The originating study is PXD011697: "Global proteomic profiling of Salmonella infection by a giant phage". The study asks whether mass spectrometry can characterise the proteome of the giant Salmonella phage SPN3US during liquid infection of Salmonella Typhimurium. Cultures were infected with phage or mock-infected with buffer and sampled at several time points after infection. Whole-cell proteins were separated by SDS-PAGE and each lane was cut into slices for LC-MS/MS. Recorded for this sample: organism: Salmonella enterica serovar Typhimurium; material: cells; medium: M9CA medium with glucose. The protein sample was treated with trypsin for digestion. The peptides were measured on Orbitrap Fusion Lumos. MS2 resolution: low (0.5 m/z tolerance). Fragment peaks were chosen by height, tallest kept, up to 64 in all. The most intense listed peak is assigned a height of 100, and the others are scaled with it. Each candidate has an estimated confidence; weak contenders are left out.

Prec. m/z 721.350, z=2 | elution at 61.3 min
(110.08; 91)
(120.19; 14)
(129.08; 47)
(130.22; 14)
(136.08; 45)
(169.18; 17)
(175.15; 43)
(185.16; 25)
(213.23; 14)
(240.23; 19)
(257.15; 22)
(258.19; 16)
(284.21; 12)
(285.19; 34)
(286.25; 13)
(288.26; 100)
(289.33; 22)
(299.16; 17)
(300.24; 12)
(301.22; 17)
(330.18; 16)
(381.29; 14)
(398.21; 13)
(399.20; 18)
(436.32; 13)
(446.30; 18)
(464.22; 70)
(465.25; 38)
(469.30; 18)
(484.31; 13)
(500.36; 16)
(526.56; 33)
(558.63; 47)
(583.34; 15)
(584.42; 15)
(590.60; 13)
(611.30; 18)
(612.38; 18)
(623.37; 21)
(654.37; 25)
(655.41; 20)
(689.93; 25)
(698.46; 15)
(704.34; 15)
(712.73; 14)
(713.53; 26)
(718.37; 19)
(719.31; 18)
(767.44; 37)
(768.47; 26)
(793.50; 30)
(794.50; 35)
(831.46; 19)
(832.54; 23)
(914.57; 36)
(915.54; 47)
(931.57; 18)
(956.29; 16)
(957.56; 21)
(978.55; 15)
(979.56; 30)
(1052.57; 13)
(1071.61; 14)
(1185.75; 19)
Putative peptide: YYHFIAM[Oxidation]PDLR (prob. 99%)
Modified residues: oxidation on M7 | Chemical formula: C68H96N16O17S | Theoretical neutral mass: 1440.6860 Da | Intensity explained: 32% | Cleavages seen: 7 of 10 | Measured neutral mass: 1440.685 Da
Annotation: 175.15 -> y(1), 288.26 -> y(2), 500.36 -> y(4), 718.37 -> y(6), 831.46 -> y(7), 978.55 -> y(8), 558.63 -> y(9) 2+, 464.22 -> b(3), 611.30 -> b(4), 446.30 -> b(3)-H2O, 299.16 -> a(2), 436.32 -> a(3), 583.34 -> a(4), 110.08 -> imm H, 120.19 -> imm F